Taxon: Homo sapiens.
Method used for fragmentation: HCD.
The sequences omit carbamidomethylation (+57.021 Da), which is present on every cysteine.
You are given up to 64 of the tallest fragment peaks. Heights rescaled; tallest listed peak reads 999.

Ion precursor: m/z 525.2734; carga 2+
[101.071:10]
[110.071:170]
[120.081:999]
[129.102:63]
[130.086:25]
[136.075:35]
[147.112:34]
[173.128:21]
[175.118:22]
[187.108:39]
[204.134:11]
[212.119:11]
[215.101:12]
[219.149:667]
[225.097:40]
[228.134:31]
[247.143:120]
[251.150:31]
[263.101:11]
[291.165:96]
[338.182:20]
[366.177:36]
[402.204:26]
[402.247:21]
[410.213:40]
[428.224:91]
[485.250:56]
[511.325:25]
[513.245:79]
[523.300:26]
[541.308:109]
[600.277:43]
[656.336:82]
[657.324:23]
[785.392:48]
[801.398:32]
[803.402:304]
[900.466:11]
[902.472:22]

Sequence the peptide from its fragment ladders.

Charge 2+ and m/z 525.2734 put the neutral mass of the precursor at 1048.532 Da.

The y series is read from the C-terminus and starts from water plus a proton (19.018):
y1 147.112: +128.094 = K
y2 204.134: +57.022 = G
y3 291.165: +87.031 = S
y4 428.224: +137.059 = H
y5 541.308: +113.084 = L/I
y6 656.336: +115.028 = D
y7 803.402: +147.066 = F
y8 902.472: +99.070 = V
Difference between MH+ and the last y ion: 147.07 = F

The spectrum is assigned to FVFDLHSGK, calculated mass 1048.534 Da. Caveat: nothing in these steps tells L from I.

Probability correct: 0.99
Marked peaks: 110.071: imm H, 120.081: imm F, 129.102: y1-H2O, 130.086: y1-NH3, 147.112: y1, 187.108: y2-NH3, 204.134: y2, 219.149: a2, 225.097: int. HS, 247.143: b2, 251.150: int. LH, 263.101: int. FD, 291.165: y3, 338.182: int. LHS, 366.177: int. DLH, 402.204: y7^2, 410.213: y4-H2O, 428.224: y4, 513.245: int. FDLH, 523.300: y5-H2O, 541.308: y5, 656.336: y6, 785.392: y7-H2O, 803.402: y7, 902.472: y8